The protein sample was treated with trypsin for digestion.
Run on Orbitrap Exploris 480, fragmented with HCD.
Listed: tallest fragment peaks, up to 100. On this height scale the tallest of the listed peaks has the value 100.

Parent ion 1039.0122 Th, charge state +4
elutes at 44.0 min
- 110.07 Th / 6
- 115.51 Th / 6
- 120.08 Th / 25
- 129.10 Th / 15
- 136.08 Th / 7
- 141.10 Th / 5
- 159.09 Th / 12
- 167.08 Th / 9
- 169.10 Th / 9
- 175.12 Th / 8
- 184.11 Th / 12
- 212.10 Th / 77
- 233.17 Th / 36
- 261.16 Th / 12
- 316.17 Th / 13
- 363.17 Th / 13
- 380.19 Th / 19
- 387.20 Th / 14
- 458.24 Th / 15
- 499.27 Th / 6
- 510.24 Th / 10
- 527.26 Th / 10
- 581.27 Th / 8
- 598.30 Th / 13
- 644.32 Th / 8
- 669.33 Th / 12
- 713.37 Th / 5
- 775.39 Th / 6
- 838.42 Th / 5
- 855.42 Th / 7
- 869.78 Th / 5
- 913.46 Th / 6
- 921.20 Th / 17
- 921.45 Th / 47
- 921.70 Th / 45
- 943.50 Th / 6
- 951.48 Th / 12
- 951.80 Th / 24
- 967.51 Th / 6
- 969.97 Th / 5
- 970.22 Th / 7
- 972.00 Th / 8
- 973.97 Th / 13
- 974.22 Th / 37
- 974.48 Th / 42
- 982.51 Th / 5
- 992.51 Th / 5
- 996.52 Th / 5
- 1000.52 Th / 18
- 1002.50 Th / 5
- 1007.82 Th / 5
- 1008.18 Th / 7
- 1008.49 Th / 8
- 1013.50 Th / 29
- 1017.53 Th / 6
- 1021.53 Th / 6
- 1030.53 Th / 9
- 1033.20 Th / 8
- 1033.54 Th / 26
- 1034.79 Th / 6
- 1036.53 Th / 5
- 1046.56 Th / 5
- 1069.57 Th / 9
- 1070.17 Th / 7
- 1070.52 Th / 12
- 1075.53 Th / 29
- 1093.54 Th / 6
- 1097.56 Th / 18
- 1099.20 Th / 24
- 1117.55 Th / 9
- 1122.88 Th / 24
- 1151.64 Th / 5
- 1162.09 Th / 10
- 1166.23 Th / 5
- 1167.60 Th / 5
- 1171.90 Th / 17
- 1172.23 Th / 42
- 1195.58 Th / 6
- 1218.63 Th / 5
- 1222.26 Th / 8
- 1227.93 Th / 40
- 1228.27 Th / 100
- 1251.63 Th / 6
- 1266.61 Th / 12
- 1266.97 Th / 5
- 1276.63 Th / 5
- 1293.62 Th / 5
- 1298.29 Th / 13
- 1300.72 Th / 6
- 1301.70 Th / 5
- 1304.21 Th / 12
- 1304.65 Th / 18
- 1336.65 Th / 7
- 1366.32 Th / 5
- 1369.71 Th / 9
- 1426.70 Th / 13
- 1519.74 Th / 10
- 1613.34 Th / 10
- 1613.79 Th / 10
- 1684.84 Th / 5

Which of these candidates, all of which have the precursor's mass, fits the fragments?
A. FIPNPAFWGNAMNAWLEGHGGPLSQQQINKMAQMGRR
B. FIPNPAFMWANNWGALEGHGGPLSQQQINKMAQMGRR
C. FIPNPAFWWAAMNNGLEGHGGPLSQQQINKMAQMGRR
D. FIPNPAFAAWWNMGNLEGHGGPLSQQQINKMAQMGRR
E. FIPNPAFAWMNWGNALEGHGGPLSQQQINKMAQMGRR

FIPNPAFAAWWNMGNLEGHGGPLSQQQINKMAQMGRR, option D.

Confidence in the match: firm, 99%
Assigned peaks:
110.07	immonium H
120.08	immonium F
159.09	immonium W
175.12	y1
212.10	internal-GGP
233.17	a2
261.16	b2
316.17	internal-PAF
380.19	internal-PNPA
387.20	internal-PAFA
458.24	internal-PAFAA
527.26	internal-PNPAF
598.30	internal-PNPAFA
644.32	internal-PAFAAW
838.42	y14^2+
869.78	y24^3+
913.46	y25^3+
943.50	y16^2+
951.48	y26^3+
972.00	y17^2+
973.97	y35^4+
974.22	y35^4+ isotope
974.48	y35^4+ 2nd isotope
1000.52	y18^2+
1013.50	y27^3+
1075.53	y28^3+
1097.56	y20^2+
1099.20	y29^3+
1122.88	y30^3+
1162.09	y21^2+
1171.90	y31^3+
1172.23	y31^3+ isotope
1195.58	y32^3+
1218.63	y22^2+
1227.93	y33^3+
1228.27	y33^3+ isotope
1298.29	y35^3+
1426.70	y26^2+
1519.74	y27^2+